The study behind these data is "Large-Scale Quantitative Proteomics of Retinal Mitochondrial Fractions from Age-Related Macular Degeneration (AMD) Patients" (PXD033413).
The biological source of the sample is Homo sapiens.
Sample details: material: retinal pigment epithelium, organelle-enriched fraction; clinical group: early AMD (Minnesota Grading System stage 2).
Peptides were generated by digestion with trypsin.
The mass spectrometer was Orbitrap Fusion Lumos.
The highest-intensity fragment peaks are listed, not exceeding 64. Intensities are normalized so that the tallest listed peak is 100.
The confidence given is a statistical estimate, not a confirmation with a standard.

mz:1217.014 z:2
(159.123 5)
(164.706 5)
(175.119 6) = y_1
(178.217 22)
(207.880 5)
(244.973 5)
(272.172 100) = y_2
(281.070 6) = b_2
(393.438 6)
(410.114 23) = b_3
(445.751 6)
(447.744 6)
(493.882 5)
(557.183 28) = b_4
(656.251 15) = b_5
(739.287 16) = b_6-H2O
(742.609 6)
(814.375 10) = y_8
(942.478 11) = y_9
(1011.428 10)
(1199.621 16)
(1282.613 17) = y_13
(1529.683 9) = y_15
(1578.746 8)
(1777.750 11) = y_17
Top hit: C(pyrocam)HEFVTFSC(cam)PGADKGPASDDPR
ID confidence: possible, 40%
Also possible: another sequence or form, possible, 60%
Precursor neutral mass: 2432.013 Da